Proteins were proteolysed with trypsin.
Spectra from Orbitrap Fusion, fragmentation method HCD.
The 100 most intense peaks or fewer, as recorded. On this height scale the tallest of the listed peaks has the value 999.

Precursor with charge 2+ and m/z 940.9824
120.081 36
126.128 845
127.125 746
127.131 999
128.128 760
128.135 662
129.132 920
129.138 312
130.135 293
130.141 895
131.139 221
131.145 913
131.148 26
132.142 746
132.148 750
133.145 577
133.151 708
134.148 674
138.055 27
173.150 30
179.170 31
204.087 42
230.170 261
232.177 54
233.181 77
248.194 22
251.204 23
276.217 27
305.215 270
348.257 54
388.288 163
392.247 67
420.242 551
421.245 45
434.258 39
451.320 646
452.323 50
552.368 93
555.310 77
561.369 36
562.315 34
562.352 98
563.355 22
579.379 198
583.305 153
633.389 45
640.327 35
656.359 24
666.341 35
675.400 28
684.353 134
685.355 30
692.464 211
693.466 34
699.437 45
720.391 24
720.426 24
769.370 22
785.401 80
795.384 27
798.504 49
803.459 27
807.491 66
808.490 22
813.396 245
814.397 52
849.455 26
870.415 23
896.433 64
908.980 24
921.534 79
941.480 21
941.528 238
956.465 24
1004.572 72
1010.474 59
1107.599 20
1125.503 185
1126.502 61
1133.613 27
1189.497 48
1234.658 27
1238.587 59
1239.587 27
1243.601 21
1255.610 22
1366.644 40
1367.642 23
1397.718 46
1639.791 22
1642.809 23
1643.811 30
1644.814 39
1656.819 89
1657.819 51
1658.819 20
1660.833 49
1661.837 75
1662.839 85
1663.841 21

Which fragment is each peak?
  126.128 reporter ion
  127.125 reporter ion
  127.131 reporter ion
  128.128 reporter ion
  128.135 reporter ion
  129.132 reporter ion
  129.138 reporter ion
  130.135 reporter ion
  130.141 reporter ion
  131.139 reporter ion
  131.145 reporter ion
  131.148 reporter ion
  132.142 reporter ion
  132.148 reporter ion
  133.145 reporter ion
  133.151 reporter ion
  134.148 reporter ion
  305.215 tag ion
  392.247 a1+
  420.242 b1+
  421.245 b1+ 13C
  451.320 y1+
  452.323 y1+ 13C
  555.310 a2+
  561.369 y2-H2O+
  562.352 y2-NH3+
  563.355 y2-NH3+ 13C
  579.379 y2+
  583.305 b2+
  656.359 a3+
  666.341 b3-H2O+
  684.353 b3+
  685.355 b3+ 13C
  692.464 y3+
  693.466 y3+ 13C
  785.401 a4+
  795.384 b4-H2O+
  807.491 y4+
  808.490 y4+ 13C
  813.396 b4+
  814.397 b4+ 13C
  896.433 b5-CH4SO+
  908.980 prec-CH4SO++
  921.534 y5+
  1004.572 y6-CH4SO+
  1010.474 b6-CH4SO+
  1125.503 b7-CH4SO+
  1126.502 b7-CH4SO+ 13C
  1133.613 y7-CH4SO+
  1189.497 b7+
  1234.658 y8-CH4SO+
  1238.587 b8-CH4SO+
  1239.587 b8-CH4SO+ 13C
  1366.644 b9-CH4SO+
  1367.642 b9-CH4SO+ 13C
  1397.718 y9-CH4SO+

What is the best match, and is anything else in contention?
[TMTpro]-DYTEM[Oxidation]NDLQK[TMTpro] (0.99)